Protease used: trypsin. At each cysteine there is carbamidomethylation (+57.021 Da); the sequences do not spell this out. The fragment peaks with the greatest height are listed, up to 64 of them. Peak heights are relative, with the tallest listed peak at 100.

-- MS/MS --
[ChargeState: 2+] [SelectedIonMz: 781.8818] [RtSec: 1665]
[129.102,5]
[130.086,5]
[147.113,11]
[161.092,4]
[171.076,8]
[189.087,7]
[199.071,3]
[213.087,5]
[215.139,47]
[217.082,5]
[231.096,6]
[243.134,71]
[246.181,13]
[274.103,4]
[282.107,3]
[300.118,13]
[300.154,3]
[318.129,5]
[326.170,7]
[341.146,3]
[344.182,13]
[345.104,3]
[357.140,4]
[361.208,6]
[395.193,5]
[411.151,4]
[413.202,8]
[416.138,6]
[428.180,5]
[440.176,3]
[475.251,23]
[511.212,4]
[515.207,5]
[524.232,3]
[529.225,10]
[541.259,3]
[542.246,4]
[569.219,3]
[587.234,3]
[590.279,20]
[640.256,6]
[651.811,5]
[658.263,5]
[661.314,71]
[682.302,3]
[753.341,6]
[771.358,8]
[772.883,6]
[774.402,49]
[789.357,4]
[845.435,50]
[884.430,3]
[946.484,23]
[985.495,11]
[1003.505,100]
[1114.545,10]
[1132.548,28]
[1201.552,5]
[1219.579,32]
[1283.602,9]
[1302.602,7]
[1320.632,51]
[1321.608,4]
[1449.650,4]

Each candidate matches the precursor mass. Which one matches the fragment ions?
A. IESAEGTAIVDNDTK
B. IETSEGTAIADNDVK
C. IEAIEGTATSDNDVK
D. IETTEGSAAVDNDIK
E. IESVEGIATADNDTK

B. b and y ions matched: 4 for A, 16 for B, 8 for C, 9 for D and 4 for E.

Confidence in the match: 0.99
Marked peaks: 129.102 y1-H2O | 130.086 y1-NH3 | 147.113 y1 | 161.092 int(TS-CO) | 171.076 int(TS-H2O) | 189.087 int(TS) | 199.071 int(SE-H2O) | 213.087 int(ET-H2O) | 215.139 a2 | 217.082 int(SE) | 231.096 int(ET) | 243.134 b2 | 246.181 y2 | 274.103 int(SEG) | 300.118 int(ETS-H2O) | 300.154 int(IAD) | 318.129 int(ETS) | 326.170 b3-H2O | 344.182 b3 | 345.104 int(DND) | 361.208 y3 | 413.202 b4-H2O | 416.138 int(ADND) | 475.251 y4 | 542.246 b5-H2O | 590.279 y5 | 651.811 y13-H2O(2+) | 661.314 y6 | 771.358 b8-H2O | 774.402 y7 | 789.357 b8 | 845.435 y8 | 884.430 b9-H2O | 946.484 y9 | 985.495 y10-H2O | 1003.505 y10 | 1114.545 y11-H2O | 1132.548 y11 | 1219.579 y12 | 1320.632 y13